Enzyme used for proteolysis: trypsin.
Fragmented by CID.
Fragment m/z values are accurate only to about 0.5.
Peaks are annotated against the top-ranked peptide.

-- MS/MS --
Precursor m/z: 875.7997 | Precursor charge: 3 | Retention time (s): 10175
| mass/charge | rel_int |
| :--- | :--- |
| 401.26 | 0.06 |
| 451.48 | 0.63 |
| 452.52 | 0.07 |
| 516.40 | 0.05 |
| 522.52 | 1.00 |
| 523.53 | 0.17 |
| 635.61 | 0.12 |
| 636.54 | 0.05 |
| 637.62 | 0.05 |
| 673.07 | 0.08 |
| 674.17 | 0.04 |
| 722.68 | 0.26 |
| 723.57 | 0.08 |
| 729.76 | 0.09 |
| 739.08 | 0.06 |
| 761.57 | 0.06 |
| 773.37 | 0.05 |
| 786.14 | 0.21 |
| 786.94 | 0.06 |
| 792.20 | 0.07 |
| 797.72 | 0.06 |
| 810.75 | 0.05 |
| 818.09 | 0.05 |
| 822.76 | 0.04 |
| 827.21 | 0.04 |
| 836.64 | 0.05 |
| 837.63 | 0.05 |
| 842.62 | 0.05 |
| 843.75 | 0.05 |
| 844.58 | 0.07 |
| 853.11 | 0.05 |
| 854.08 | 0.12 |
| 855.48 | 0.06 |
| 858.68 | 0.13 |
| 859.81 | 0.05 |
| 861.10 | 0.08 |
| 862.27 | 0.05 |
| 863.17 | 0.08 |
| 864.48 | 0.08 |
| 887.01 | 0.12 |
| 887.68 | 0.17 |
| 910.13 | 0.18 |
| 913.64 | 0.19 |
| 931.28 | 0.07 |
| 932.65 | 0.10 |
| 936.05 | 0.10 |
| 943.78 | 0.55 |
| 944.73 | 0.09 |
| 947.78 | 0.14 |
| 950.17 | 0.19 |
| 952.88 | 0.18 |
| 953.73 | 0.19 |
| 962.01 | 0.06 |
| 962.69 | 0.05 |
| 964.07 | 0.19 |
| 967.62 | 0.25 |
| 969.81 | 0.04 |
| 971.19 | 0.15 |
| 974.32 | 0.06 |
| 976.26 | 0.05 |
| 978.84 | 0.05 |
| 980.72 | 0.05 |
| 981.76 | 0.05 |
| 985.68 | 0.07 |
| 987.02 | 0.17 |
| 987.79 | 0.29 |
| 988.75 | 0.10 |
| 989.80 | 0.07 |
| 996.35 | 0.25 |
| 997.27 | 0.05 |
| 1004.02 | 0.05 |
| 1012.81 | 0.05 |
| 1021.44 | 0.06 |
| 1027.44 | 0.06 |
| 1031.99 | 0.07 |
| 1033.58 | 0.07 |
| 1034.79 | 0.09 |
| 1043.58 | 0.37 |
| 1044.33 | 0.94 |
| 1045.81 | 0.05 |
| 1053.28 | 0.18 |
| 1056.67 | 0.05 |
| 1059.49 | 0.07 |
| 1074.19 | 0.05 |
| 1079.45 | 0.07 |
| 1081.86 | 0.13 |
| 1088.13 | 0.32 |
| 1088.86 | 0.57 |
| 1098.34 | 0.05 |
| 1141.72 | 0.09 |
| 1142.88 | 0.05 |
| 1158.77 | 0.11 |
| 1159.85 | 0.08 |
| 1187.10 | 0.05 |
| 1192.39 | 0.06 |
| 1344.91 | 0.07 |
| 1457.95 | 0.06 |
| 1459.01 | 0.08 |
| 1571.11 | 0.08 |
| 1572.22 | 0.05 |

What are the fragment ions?
ion	m/z
y1	451.48
y2	522.52
y3	635.61
y4	722.68
b7	761.57
b10	1059.49
b11	1158.77
b13	1344.91
b13 2+	673.07
b14	1457.95
b14 2+	729.76
b15	1571.11
b15 2+	786.14
b17 2+	887.01
b18 2+	952.88
b19 2+	996.35
b21 2+	1088.13
y5-NH3	836.64
b18-H2O 2+	943.78
b19-H2O 2+	987.02
b20-H2O 2+	1043.58
y1 iso1	452.52
y2 iso1	523.53
y3 iso1	636.54
y4 iso1	723.57
b11 iso1	1159.85
b15 iso1	1572.22

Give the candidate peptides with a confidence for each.
1. YAPTEAQLNAVDALIDSMSLAK(+304.21)	99%

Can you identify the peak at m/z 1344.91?
m/z 1344.91, ion b13, the first 13 residues (YAPTEAQLNAVDA), charge 1+.

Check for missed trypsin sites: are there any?
Missed cleavages: none.

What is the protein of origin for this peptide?
X-ray repair cross-complementing protein 5 (XRCC5, P13010), residues 444 to 465.

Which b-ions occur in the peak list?
b7, b10, b11, b13, b14, b15, b17, b18, b19 and b21.